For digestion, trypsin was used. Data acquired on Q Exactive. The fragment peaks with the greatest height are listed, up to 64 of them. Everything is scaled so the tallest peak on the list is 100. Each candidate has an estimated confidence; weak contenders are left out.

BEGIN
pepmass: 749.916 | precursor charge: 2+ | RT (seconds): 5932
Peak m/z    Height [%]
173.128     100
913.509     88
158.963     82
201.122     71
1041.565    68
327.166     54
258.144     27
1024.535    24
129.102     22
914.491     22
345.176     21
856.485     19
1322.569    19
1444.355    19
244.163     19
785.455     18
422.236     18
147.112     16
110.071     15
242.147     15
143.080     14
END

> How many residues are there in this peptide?
It contains 15 residues.

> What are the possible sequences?
SIGSIQGALQATQPK
How sure: 0.99

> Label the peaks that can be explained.
129.10: y1-H2O | 147.11: y1 | 173.13: a2 | 201.12: b2 | 242.15: internal IQ | 244.16: y2 | 258.14: b3 | 327.17: b4-H2O | 345.18: b4 | 785.46: y7 | 856.49: y8 | 913.51: y9 | 1024.54: y10-NH3 | 1041.57: y10

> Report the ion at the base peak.
Peak m/z 173.128 -> a2: the first 2 residues (SI), charge 1+, minus CO.

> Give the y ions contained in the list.
y1, y2, y7, y8, y9 and y10.

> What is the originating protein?
Acyl-coenzyme A diphosphatase SCS3 (SCS3, P53012), residues 171 to 185.